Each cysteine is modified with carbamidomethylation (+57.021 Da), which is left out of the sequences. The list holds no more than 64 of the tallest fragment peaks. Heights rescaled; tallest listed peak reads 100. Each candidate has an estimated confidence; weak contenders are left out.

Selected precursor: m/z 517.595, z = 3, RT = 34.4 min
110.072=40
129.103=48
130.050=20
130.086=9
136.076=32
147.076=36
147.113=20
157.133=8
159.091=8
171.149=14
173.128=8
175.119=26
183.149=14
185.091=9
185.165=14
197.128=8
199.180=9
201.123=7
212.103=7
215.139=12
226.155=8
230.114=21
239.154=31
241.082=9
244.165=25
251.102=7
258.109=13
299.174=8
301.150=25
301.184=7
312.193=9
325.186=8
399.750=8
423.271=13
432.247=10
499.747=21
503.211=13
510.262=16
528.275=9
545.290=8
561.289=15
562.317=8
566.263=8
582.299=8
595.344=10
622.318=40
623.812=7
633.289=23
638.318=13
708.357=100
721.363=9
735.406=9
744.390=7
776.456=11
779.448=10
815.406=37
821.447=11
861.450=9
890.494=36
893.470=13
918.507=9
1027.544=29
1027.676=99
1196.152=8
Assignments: 147.113 [y1] | 244.165 [y2] | 432.247 [y4] | 561.289 [y5] | 708.357 [y6] | 821.447 [y7] | 918.507 [y8] | 633.289 [b6] | 129.103 [y1-H2O] | 130.086 [y1-NH3] | 226.155 [y2-H2O] | 147.076 [a2] | 325.186 [internal NPL]
First choice: SSESKNPLFESTPK
How sure: 99%
Elemental formula: C67H107N17O25; Theoretical neutral mass: 1549.7624 Da; Cleavages seen: 7 of 13; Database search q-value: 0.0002; Source protein: Large ribosomal subunit protein eL8B (RPL8B, Q5ANA1); Location: 20-33; Taxon: Candida albicans; Measured neutral mass: 1549.763 Da; Stretches of unproven order: S1-N6, S11-T12

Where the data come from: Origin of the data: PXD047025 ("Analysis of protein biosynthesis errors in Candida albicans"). Sample source (organism): Candida albicans. Glass-bead lysis, then 12% SDS-PAGE with 8 gel fractions per lane and in-gel tryptic digestion. C18 nanoLC with a 92 min gradient on a Q Exactive, DDA top-10 HCD. Reinjections used exclusion lists of the most abundant peptides. Experimental condition: strain: T0; genotype: wild type; material: cells; medium: YPD; time: exponential phase (OD 1.0-1.5). The proteins underwent trypsin digestion. Acquisition instrument: Q Exactive.